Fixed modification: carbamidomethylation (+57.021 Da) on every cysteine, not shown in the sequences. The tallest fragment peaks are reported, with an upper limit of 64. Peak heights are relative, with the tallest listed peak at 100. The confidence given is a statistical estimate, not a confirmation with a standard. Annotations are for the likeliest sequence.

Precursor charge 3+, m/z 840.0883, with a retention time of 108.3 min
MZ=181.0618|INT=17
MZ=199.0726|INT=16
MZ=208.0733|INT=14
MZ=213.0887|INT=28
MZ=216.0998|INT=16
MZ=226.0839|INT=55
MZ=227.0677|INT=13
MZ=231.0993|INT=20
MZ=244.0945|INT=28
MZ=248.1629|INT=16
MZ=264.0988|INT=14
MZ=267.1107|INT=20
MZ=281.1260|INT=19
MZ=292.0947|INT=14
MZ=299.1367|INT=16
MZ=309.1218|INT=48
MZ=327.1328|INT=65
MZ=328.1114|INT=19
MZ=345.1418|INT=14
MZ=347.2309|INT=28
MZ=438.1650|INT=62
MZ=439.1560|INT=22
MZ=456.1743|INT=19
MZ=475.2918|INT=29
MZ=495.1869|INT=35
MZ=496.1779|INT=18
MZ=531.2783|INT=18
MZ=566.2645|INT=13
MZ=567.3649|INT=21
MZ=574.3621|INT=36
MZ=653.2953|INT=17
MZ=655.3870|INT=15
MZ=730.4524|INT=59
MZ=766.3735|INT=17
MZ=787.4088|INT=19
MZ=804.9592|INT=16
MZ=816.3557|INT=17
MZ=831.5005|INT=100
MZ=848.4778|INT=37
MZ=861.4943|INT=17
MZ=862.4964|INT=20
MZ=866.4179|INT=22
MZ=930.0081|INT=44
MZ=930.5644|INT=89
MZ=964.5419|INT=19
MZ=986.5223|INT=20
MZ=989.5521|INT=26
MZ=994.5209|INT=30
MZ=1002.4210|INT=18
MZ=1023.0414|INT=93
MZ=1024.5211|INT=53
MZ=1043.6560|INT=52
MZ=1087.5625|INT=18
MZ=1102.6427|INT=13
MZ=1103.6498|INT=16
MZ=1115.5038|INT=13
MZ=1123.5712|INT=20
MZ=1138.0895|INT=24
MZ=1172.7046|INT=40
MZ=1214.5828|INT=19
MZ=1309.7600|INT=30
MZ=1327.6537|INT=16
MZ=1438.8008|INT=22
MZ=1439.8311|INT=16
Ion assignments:
* 347.2309 = y3
* 475.2918 = y4
* 574.3621 = y5
* 730.4524 = y7
* 831.5005 = y8
* 930.5644 = y9
* 1043.6560 = y10
* 1172.7046 = y11
* 1309.7600 = y12
* 655.3870 = y12 2+
* 1438.8008 = y13
* 804.9592 = y15 2+
* 848.4778 = y16 2+
* 930.0081 = y17 2+
* 994.5209 = y18 2+
* 1023.0414 = y19 2+
* 1087.5625 = y20 2+
* 1138.0895 = y21 2+
* 244.0945 = b2
* 345.1418 = b3
* 226.0839 = b2-H2O
* 227.0677 = b2-NH3
* 327.1328 = b3-H2O
* 456.1743 = b4-H2O
* 216.0998 = a2
* 213.0887 = int(TE-H2O)
* 231.0993 = int(TE)
* 267.1107 = int(EH)
Top candidate: ENTEGEYSGIEHEIVTGVVQSIK
Match confidence: 0.99
Could also be: none in contention
Molecular formula: C108H172N28O41
Share of listed intensity explained: 58%
Bonds covered: 17 of 22
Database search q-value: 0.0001
Taxon: Ixodes scapularis
Residues the ladder does not order: E1-N2, G9-I10, G17-V18, S21-K23

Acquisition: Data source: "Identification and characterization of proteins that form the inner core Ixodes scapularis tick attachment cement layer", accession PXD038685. The study's record names Ixodes scapularis and Oryctolagus cuniculus. Sample conditions: extract: urea protein extract, trypsin digest. Enzyme used for proteolysis: trypsin. Acquisition instrument: Q Exactive HF.